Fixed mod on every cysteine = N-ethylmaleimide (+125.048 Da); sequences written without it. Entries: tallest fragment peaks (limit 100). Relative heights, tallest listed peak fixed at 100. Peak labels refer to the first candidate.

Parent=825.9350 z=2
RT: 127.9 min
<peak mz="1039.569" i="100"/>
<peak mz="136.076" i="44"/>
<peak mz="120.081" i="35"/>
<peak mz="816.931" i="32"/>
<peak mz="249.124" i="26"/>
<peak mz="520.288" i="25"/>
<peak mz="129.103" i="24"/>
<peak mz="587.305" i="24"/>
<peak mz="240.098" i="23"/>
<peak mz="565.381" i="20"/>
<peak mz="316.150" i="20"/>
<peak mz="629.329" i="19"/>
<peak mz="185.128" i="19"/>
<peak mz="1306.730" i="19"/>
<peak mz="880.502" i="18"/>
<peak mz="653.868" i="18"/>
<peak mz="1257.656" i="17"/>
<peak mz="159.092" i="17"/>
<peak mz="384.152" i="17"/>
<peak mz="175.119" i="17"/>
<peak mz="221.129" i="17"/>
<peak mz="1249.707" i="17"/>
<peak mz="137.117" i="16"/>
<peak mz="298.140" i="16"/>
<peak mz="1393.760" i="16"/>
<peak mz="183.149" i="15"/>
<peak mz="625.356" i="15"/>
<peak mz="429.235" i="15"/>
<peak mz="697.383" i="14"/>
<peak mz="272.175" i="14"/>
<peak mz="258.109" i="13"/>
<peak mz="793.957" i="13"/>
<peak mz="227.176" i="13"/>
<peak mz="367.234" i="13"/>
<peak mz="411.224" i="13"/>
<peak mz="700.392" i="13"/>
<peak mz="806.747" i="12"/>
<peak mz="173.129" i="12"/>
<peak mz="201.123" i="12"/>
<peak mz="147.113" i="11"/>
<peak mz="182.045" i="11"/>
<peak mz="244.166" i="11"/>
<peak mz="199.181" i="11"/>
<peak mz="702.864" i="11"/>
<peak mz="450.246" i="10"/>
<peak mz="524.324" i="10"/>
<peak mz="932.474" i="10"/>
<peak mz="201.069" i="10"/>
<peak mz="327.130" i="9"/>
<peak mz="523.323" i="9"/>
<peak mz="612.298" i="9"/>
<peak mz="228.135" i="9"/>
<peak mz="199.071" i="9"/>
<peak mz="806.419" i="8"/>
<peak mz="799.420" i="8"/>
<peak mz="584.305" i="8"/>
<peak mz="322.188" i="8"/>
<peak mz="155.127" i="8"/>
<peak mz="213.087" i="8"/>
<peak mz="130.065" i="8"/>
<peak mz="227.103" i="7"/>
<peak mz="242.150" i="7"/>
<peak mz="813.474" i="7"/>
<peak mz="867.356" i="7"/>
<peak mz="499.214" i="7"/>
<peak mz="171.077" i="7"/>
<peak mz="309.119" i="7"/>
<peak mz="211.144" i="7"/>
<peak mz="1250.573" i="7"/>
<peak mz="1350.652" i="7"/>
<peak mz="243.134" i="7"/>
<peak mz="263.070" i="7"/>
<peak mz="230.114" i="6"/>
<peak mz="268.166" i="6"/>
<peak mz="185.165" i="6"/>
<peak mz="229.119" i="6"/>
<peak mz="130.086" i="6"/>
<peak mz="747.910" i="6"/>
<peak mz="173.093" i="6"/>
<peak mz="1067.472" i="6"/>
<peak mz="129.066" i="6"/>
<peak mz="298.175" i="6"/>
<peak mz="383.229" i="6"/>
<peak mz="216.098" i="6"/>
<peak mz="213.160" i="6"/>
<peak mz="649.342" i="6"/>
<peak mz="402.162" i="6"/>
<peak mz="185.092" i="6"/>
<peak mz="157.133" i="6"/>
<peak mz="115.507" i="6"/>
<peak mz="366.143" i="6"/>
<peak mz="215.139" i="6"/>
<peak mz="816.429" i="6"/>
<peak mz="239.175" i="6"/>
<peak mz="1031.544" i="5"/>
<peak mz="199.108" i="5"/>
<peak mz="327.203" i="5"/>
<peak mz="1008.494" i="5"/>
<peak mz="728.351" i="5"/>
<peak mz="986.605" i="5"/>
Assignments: 175.119 (y1 +R); 322.188 (y2 +F); 450.246 (y3 +Q); 587.305 (y4 +H); 700.392 (y5 +I); 813.474 (y6 +I); 1039.569 (y8 +PE); 520.288 (y8²⁺); 1249.707 (y10 +PL); 625.356 (y10²⁺); 1306.730 (y11 +G); 653.868 (y11²⁺); 1393.760 (y12 +S); 697.383 (y12²⁺); 747.910 (y13²⁺ +T); 258.109 (b2 +[+42.0106]-NT); 402.162 (b4 +SG); 499.214 (b5 +P); 612.298 (b6 +L); 240.098 (b2-H2O); 327.130 (b3-H2O); 384.152 (b4-H2O); 129.066 (a1); 230.114 (a2); 584.305 (a6); 816.931 (p-H2O²⁺); 268.166 (int GPL); 120.081 (imm(F))
Peptide: [+42.0106]-NTSGPLPEIIHQFR
P(correct): 0.85
Next best: other, 0.15
Mods: acetylation on the N-terminus
Error: +1.8 ppm
Backbone bonds with an ion: 12 of 13
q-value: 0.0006
From protein: Dolichyl-diphosphooligosaccharide--protein glycosyltransferase subunit 2 (OstDelta, Q7K110)
Residues: 517-530
Species: Drosophila melanogaster
Precursor neutral mass: 1649.855 Da
Order not fixed by the main ion series: P7-E8

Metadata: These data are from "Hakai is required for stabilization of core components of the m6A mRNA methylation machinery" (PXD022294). The origin of the sample is Drosophila melanogaster. Experimental condition: strain: S2R+; material: cells; silac mix: Hakai knockdown (heavy) vs lacZ control knockdown (light), forward. Proteins were subjected to digestion with trypsin. Recorded with HCD fragmentation (instrument: Q Exactive Plus).